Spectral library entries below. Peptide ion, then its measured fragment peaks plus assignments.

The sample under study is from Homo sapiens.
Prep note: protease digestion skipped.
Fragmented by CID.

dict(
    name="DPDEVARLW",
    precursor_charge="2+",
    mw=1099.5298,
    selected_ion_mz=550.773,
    ms2=[(155.911, 6), (162.017, 6), (184.068, 16), (198.609, 6), (202.065, 7), (205.095, 11, "y1"), (211.350, 7), (238.086, 6), (259.608, 7), (280.423, 7), (293.351, 7), (311.859, 11), (313.149, 8), (318.182, 19, "y2"), (328.114, 17, "b3"), (335.812, 7), (368.683, 15), (407.647, 7), (429.157, 12), (431.222, 8), (434.729, 12), (448.722, 8, "b8^2+"), (457.157, 45, "b4"), (465.796, 8), (474.283, 22, "y3"), (475.273, 7), (480.369, 8), (493.256, 12, "y8^2+"), (507.764, 21), (507.819, 11), (508.010, 13), (508.315, 16), (532.273, 8), (541.282, 16), (541.341, 52), (541.782, 55), (542.793, 15), (545.319, 100, "y4"), (553.672, 7), (627.258, 15, "b6"), (644.390, 67, "y5"), (773.426, 18, "y6"), (783.357, 26, "b7"), (784.370, 12), (896.446, 51, "b8")]
)
Probability correct: 0.99

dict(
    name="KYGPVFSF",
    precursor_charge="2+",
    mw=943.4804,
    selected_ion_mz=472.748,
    ms2=[(123.203, 4), (127.265, 4), (133.088, 4), (147.083, 4), (166.086, 29, "y1"), (169.631, 4), (187.996, 4), (201.544, 4), (207.112, 7), (235.109, 16, "y2-18"), (246.420, 4), (246.953, 4), (253.118, 72, "y2"), (272.185, 4), (292.166, 24, "b2"), (305.637, 5), (309.180, 34), (309.781, 4), (312.335, 3), (319.166, 4), (335.839, 4), (349.186, 6, "b3"), (350.258, 4), (362.359, 4), (364.949, 4), (376.211, 4), (381.200, 5, "b7-18^2+"), (387.187, 5), (390.206, 15, "b7^2+"), (393.097, 5), (394.099, 7), (395.090, 20), (400.186, 76, "y3"), (417.213, 8, "int YGPV"), (429.714, 14), (449.747, 8), (454.734, 6), (458.909, 4), (460.590, 5), (461.047, 4), (463.742, 90, "prec-18^2+"), (545.309, 76, "b5"), (557.388, 4), (596.315, 9, "y5"), (653.331, 31, "y6"), (663.005, 4), (685.161, 4), (692.376, 100, "b6"), (760.120, 4), (779.408, 98, "b7"), (841.500, 5)]
)
Probability correct: 0.98

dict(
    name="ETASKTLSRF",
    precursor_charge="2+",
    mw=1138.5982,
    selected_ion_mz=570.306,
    ms2=[(168.651, 1), (234.087, 1), (238.117, 1), (263.625, 1), (289.121, 1), (304.923, 1), (369.375, 1), (371.155, 2, "b4-18"), (389.168, 1, "b4"), (401.260, 1), (407.260, 1), (409.218, 5, "y3"), (410.734, 2, "y7-18^2+"), (419.743, 3, "y7^2+"), (446.254, 2, "y8-18^2+"), (455.260, 10, "y8^2+"), (469.751, 1), (478.759, 6, "b9-18^2+"), (487.768, 14, "b9^2+"), (496.776, 6, "y9-18^2+"), (499.251, 1, "b5-18"), (505.786, 9, "y9^2+"), (522.304, 9, "y4"), (539.286, 1), (548.297, 1), (552.288, 17), (561.301, 100, "prec-18^2+"), (561.367, 2), (562.288, 2), (600.295, 2, "b6-18"), (605.336, 2, "y5-18"), (623.351, 27, "y5"), (624.659, 1), (751.445, 5, "y6"), (825.813, 2), (838.475, 4, "y7"), (896.357, 1), (909.514, 3, "y8"), (965.419, 1), (1081.747, 2)]
)
Probability correct: 0.99

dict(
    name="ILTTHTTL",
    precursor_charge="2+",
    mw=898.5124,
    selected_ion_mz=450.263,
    ms2=[(199.181, 23, "a2"), (227.176, 21, "b2"), (233.150, 1, "y2"), (328.225, 2, "b3"), (353.698, 1), (366.705, 1), (370.718, 3), (375.710, 5, "b7-18^2+"), (384.716, 6, "b7^2+"), (393.720, 1, "y7^2+"), (410.241, 1), (419.247, 2), (423.248, 2), (427.261, 3), (428.250, 1), (432.253, 12), (441.258, 100, "prec-18^2+"), (542.253, 1), (566.330, 1, "b5"), (572.300, 3, "y5"), (637.327, 1), (655.340, 4, "y6-18"), (667.382, 1, "b6"), (673.351, 76, "y6"), (768.424, 11, "b7"), (786.435, 4, "y7")]
)
Probability correct: 0.99

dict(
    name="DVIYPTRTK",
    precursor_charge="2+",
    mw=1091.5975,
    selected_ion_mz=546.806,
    ms2=[(179.540, 2), (187.103, 15), (187.119, 4), (197.379, 2), (215.099, 17, "b2"), (222.127, 1), (249.157, 5, "int IY-28"), (277.153, 4, "int IY"), (283.164, 3), (296.438, 2), (301.684, 7, "y5^2+"), (324.075, 1), (328.187, 33, "b3"), (354.278, 1), (378.164, 3), (381.561, 2), (383.217, 18, "y6^2+"), (383.714, 6), (404.216, 2), (404.260, 2, "y3"), (423.906, 2), (439.759, 33, "y7^2+"), (447.689, 8), (447.844, 2), (463.251, 4, "a4"), (474.262, 3), (487.783, 2), (489.292, 12, "y8^2+"), (491.250, 9, "b4"), (505.305, 4, "y4"), (529.714, 5), (537.799, 7, "prec-18^2+"), (538.224, 6), (538.291, 5, "prec-17^2+"), (538.725, 6), (539.114, 2), (581.226, 2), (584.349, 4, "y5-18"), (585.343, 2, "y5-17"), (602.362, 100, "y5"), (662.450, 2), (694.388, 2), (765.426, 55, "y6"), (878.506, 12, "y7"), (894.357, 3), (962.342, 2)]
)
Probability correct: 0.99

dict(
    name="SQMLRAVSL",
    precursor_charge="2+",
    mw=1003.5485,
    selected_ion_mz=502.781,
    ms2=[(132.467, 5), (132.476, 5), (181.058, 6), (183.993, 5), (189.835, 5), (201.122, 6, "y2-18"), (202.054, 5), (216.094, 19, "b2"), (219.130, 53, "y2"), (227.781, 7), (232.035, 5), (275.938, 5), (282.589, 5), (319.154, 6), (321.147, 6), (361.164, 11), (393.724, 10, "b7^2+"), (417.207, 8), (423.233, 16), (428.225, 12, "b8-18^2+"), (428.726, 17, "b8-17^2+"), (437.234, 42, "b8^2+"), (446.260, 6), (450.729, 11), (453.251, 16), (459.735, 69), (460.723, 18), (478.258, 14), (480.261, 6), (485.592, 6), (488.775, 11), (493.250, 31), (494.257, 56), (496.285, 11), (539.981, 6), (545.339, 13, "y5"), (545.698, 6), (563.784, 6), (594.670, 11), (600.327, 14), (616.323, 9, "b5"), (653.824, 7), (658.415, 17, "y6"), (668.521, 6), (687.350, 12, "b6"), (786.429, 100, "b7"), (789.468, 36, "y7"), (790.458, 18), (873.456, 16, "b8"), (895.981, 6)]
)
Probability correct: 0.99